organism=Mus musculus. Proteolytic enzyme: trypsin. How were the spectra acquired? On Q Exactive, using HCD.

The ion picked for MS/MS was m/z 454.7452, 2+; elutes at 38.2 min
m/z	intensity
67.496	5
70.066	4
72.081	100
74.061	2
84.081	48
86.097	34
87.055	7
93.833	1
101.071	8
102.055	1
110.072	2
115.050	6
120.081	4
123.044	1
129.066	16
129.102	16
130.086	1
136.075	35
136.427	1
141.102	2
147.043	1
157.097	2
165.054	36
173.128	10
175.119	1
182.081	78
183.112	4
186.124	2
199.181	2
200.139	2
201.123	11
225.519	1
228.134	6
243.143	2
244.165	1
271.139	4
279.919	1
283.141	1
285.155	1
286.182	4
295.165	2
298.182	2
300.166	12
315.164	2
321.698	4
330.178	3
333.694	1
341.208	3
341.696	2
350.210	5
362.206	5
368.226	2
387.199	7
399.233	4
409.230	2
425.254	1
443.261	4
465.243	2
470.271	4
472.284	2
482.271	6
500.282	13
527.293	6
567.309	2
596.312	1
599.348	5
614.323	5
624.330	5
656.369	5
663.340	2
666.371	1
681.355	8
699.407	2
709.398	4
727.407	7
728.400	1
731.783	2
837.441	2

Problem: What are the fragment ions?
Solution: y1 +Y at 182.081, y2 +L at 295.165, y4 +K(gg)S at 624.330, y5 +G at 681.355, y7 +GV at 837.441, b2 +AG at 129.066, b3 +V at 228.134, b4 +G at 285.155, b5 +K(gg) at 527.293, b6 +S at 614.323, b7 +L at 727.407, y5-H2O at 663.340, b6-H2O at 596.312, b7-H2O at 709.398, a2 at 101.071, a3 at 200.139, int. GV-CO at 129.102, int. GV at 157.097, int. SL-CO at 173.128, int. SL-H2O at 183.112, int. SL at 201.123, int. GK(gg) at 300.166, int. K(gg)S at 330.178, int. GK(gg)S at 387.199, int. VGK(gg) at 399.233, int. K(gg)SL at 443.261, int. GK(gg)SL at 500.282, Imm-V at 72.081, Imm-L/I at 86.097, Imm-Y at 136.075

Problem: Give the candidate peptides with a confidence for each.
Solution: {"AGVGK(gg)SLY": "very strong, 99%"}

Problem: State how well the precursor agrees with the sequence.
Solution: Error -0.5 ppm vs. calculated m/z 454.7454.